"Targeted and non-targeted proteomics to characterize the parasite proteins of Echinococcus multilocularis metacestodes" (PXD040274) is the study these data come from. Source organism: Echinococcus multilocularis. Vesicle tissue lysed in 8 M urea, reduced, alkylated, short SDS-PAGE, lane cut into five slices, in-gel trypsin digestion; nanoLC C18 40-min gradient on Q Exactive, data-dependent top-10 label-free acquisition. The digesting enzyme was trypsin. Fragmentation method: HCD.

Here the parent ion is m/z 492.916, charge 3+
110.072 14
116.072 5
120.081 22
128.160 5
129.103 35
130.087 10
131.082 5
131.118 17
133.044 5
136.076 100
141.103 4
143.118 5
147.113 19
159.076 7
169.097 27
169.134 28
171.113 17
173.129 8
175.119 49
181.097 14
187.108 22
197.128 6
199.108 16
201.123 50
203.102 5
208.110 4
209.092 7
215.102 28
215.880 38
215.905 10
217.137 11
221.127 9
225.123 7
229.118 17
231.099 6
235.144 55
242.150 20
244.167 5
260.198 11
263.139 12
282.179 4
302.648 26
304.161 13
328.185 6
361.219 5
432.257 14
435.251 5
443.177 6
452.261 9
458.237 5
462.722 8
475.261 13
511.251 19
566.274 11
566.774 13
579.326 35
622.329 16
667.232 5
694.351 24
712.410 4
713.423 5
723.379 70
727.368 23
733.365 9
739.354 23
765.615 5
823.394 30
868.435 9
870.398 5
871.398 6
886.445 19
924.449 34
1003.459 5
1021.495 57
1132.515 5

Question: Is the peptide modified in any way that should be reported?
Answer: No modification to report.

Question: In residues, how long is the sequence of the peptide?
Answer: 12 residues long.

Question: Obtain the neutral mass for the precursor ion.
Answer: 1475.726 Da, which is the difference m/z − 1.00728 multiplied by 3.

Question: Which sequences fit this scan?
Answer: VDIQPTEDFKER
Probability: 99%

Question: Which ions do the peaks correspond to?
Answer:
175.119: y1
304.161: y2
432.257: y3
579.326: y4
694.351: y5
823.394: y6
924.449: y7
462.722: y7(2+)
1021.495: y8
511.251: y8(2+)
215.102: b2
328.185: b3
566.274: y9-H2O(2+)
187.108: a2
443.177: int PTED
120.081: imm F
566.774: y9-H2O(2+) isotope

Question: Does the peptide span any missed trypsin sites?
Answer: 1 in total, after K10.

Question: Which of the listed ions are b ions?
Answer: b2 and b3.

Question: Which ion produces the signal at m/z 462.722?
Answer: Peak at m/z 462.722, assigned y7(2+): the last 7 residues (TEDFKER), charge 2+.